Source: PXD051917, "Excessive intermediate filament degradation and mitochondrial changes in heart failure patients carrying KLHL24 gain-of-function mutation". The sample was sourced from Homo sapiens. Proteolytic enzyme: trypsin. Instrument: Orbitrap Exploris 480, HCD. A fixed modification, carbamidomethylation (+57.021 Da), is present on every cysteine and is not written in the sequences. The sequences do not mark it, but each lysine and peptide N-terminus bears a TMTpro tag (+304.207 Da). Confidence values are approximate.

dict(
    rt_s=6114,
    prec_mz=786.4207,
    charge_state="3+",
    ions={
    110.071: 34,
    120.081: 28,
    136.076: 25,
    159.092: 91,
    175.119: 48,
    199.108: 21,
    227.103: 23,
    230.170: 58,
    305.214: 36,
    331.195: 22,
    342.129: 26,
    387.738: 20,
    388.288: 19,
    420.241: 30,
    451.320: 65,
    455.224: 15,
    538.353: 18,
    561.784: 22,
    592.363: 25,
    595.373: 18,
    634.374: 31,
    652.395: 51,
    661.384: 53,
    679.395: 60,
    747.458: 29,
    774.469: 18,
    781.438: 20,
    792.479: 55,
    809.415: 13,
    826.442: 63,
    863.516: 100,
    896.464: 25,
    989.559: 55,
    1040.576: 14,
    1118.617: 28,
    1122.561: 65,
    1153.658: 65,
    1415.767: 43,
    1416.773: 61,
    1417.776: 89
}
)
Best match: TSVSLAWSVPEDEGGSK (near certain)
Precursor error: -0.2 ppm
Intensity explained: 52%
Bond coverage: 11 of 16
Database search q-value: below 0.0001
Protein's organism: Homo sapiens
Fragment matches:
863.516 b(6)
159.092 Imm-W
451.320 y(1)
1122.561 y(8)
679.395 b(4)
792.479 b(5)
661.384 b(4)-H2O
652.395 y(4)
305.214 whole tag
1118.617 b(8)-H2O
342.129 internal-PED
592.363 b(3)
896.464 y(6)
227.103 internal-PE
561.784 y(8)²⁺
199.108 internal-PE-CO
781.438 y(5)
774.469 b(5)-H2O
538.353 y(2)
595.373 y(3)
Likely also present: DLTIPGLSPAER, 2+, precursor 786.95. Ions: y(1) 175.119, b(3) 634.374, b(4) 747.458, y(8) 826.442, y(10) 1040.576, y(11) 1153.658